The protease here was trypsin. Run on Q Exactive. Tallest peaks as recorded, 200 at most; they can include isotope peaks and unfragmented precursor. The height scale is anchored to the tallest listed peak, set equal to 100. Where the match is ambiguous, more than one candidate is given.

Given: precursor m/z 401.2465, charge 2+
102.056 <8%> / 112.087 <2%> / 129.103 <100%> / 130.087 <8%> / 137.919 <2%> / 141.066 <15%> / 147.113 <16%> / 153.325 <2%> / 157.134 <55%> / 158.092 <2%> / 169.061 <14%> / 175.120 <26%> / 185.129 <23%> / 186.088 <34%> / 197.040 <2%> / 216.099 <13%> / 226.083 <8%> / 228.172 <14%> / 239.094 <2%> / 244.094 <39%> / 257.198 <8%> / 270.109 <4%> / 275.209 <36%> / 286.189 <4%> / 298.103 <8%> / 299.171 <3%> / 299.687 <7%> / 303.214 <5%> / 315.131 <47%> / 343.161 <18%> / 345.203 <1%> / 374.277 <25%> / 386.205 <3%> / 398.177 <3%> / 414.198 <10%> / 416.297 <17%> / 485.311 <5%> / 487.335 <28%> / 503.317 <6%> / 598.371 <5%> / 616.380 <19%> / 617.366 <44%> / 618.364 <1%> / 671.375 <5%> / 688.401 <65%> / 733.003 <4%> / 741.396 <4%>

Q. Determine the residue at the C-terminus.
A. Lysine, written K.

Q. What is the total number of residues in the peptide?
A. 7 amino acid residues.

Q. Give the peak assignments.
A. y1+ +K at 147.113, y2+ +K at 275.209, y3+ +V at 374.277, y4+ +E at 503.317, y5+ +N at 617.366, y6+ +A at 688.401, b2+ +LA at 185.129, b3+ +N at 299.171, y1-H2O+ at 129.103, y1-NH3+ at 130.087, y2-H2O+ at 257.198, y4-H2O+ at 485.311, y6-NH3+ at 671.375, a2+ at 157.134, int(ANE) at 315.131, int(NEV) at 343.161, int(ANEV) at 414.198, imm. E at 102.056

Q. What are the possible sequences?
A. LANEVKK
Assignment confidence: firm, 99%

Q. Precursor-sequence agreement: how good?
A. Expected m/z 401.2451; deviation +3.5 ppm.

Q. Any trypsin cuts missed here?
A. Missed cleavage count: 1; located after K6.

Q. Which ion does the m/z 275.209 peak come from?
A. m/z 275.209 is labelled y2+, which refers to the last 2 residues (KK), charge 1+.